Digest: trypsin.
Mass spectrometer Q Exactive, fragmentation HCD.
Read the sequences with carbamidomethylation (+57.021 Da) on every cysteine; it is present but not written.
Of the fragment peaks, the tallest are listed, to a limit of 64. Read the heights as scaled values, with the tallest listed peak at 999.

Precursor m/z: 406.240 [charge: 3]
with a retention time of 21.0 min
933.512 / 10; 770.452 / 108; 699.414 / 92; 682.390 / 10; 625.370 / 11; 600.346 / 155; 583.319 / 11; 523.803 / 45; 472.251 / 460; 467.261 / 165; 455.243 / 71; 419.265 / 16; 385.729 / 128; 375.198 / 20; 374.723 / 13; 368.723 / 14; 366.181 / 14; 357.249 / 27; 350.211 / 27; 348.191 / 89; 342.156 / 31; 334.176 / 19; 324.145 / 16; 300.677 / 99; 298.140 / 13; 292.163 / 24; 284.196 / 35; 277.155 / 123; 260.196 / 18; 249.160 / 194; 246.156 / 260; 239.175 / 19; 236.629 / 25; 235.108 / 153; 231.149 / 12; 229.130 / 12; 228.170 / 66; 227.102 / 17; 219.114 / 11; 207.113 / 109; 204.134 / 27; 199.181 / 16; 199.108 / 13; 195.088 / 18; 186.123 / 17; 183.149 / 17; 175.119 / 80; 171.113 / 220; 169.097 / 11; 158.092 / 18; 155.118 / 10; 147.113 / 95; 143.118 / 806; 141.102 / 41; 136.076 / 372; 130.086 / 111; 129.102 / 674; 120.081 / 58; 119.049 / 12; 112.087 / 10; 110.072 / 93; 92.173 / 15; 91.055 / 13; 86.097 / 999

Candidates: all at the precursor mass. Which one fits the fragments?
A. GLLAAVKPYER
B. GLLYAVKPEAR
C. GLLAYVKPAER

Option B.

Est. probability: 99%
Annotated peaks: 86.097 (imm L/I), 112.087 (imm R-NH3), 136.076 (imm Y), 143.118 (a2), 158.092 (y1-NH3), 171.113 (b2), 175.119 (y1), 199.108 (internal-PE-CO), 207.113 (internal-YA-CO), 227.102 (internal-PE), 228.170 (internal-VK), 229.130 (y2-NH3), 235.108 (internal-YA), 236.629 (y4^2), 246.156 (y2), 249.160 (internal-LY-CO), 277.155 (internal-LY), 284.196 (b3), 292.163 (y5-NH3^2), 298.140 (internal-PEA), 300.677 (y5^2), 334.176 (internal-YAV), 348.191 (internal-LYA), 350.211 (y6^2), 375.198 (y3), 385.729 (y7^2), 467.261 (y8^2), 472.251 (y4), 523.803 (y9^2), 583.319 (y5-NH3), 600.346 (y5), 682.390 (y6-NH3), 699.414 (y6), 770.452 (y7), 933.512 (y8)